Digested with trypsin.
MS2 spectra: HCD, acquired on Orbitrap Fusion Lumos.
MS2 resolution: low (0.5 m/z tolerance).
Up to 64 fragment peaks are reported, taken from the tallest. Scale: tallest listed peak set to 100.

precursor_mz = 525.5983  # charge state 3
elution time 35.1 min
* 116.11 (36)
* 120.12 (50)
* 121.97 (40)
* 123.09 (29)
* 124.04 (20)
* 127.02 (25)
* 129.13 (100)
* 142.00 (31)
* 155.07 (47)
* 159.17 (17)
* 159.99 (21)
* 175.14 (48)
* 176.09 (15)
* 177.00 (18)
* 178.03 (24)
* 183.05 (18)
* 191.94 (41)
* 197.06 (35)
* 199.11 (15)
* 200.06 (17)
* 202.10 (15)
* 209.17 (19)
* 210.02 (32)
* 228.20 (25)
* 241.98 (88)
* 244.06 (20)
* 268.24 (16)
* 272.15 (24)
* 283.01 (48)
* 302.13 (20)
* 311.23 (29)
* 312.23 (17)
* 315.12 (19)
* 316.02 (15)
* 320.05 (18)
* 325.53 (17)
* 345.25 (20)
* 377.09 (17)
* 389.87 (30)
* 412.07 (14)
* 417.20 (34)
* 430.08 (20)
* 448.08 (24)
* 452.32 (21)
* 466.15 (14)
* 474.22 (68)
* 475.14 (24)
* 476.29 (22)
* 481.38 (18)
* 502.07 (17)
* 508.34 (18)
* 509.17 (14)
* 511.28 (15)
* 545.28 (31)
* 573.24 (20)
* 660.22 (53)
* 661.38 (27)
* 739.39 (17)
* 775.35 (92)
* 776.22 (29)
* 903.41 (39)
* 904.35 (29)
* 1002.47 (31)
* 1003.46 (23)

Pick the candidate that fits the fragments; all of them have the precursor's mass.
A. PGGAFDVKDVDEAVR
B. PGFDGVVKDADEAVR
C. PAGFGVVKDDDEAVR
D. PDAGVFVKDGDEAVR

B
A count of matched b and y ions gives 10 for A, 14 for B, 6 for C and 4 for D.

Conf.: 0.99
Fragment annotation: 775.35 y7, 474.22 y4 or b5, 660.22 y6, 120.12 imm. F, 175.14 y1, 155.07 b2, 903.41 y8, 417.20 b4, 1002.47 y9, 776.22 y7 iso1, 904.35 y8 iso1, 661.38 y6 iso1, 127.02 a2, 1003.46 y9 iso1, 452.32 y8++, 302.13 b3, 345.25 y3, 573.24 b6, 739.39 y14++, 502.07 y9++